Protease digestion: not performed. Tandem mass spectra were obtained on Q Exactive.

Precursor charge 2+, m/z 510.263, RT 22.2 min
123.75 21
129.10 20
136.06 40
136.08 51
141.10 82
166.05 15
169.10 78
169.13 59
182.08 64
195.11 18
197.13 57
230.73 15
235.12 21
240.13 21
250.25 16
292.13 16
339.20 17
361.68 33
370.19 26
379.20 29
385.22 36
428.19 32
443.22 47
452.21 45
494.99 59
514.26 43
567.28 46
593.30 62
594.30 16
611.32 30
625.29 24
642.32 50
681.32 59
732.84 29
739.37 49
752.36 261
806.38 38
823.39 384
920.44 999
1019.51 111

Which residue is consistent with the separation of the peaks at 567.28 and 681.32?
The peaks are 114.04 apart, matching asparagine (N) with residue mass 114.04.

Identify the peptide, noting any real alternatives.
VPAANKEQY (confidence 0.99)

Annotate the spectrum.
136.08 is imm. Y, 141.10 is internal PA-CO, 169.10 is internal PA, 169.13 is a2, 182.08 is y1, 197.13 is b2, 240.13 is internal PAA, 292.13 is y2-H2O, 339.20 is b4, 385.22 is internal AANK, 443.22 is internal ANKE, 452.21 is y8-NH3 2+, 567.28 is y4, 681.32 is y5, 752.36 is y6, 823.39 is y7, 920.44 is y8

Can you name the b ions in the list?
b2 and b4.

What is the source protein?
Partitioning defective 3 homolog (PARD3, Q8TEW0), residues 358 to 366.

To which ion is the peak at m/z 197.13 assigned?
The signal at m/z 197.13 is annotated b2: the first 2 residues (VP), charge 1+.

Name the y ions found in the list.
y1, y4, y5, y6, y7 and y8.